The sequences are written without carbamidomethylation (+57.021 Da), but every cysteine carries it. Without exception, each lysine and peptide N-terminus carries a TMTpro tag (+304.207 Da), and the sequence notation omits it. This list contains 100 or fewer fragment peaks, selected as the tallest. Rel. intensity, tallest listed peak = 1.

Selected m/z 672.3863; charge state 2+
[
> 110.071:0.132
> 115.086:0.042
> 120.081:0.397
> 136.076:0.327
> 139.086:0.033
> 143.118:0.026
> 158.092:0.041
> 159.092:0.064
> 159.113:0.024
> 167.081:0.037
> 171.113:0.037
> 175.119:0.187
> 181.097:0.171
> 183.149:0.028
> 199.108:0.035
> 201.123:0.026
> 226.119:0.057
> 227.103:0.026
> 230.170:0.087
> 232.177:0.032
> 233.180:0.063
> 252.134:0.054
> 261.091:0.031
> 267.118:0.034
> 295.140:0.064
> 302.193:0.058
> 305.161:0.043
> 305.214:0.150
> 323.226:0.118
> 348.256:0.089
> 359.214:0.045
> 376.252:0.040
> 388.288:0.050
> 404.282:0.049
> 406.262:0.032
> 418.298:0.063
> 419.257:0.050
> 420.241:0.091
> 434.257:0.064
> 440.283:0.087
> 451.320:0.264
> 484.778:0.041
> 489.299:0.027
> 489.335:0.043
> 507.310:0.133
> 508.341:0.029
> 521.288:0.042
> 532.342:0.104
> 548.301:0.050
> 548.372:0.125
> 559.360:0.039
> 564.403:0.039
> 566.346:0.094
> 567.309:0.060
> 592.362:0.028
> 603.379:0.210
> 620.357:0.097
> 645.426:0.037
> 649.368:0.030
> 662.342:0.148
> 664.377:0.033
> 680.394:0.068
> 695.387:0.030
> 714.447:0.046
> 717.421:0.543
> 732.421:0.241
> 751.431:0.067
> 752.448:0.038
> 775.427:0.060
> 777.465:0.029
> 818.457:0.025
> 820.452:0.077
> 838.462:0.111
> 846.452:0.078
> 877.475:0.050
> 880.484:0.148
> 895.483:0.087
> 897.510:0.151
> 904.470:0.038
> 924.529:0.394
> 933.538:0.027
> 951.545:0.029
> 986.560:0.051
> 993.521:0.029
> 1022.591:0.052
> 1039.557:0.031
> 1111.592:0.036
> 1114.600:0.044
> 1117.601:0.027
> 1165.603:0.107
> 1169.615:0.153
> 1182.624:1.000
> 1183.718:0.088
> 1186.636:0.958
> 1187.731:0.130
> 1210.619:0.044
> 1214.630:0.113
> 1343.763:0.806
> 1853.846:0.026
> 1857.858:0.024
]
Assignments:
mz,ion
175.119,y1
664.377,y6
777.465,y7
924.529,y8
420.241,b1
567.309,b2
680.394,b3
751.431,b4
838.462,b5
951.545,b6
1022.591,b7
158.092,y1-NH3
305.161,y2-NH3
820.452,b5-H2O
933.538,b6-H2O
1343.763,precursor
120.081,imm(F)
305.214,whole tag
Call: DFLASLAFR (99%)
Precursor error: +0.8 ppm | Backbone bonds with an ion: 8 of 8 | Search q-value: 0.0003 | Source protein: Tyrosine 3-monooxygenase (Th, P04177) | Position in protein: 299-307 | Taxon: Rattus norvegicus | Observed mass: 1342.758 Da | Stretches of unproven order: none

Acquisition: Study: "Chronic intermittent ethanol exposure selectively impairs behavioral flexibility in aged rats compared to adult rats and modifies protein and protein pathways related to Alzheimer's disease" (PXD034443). Taxon: Rattus norvegicus. Recorded for this sample: material: hippocampus; time: aged (70 weeks old at start); tmt mix: ethanol gavage and water gavage rats; fraction: 18. Enzymatic digestion was performed using trypsin. MS used: Q Exactive HF.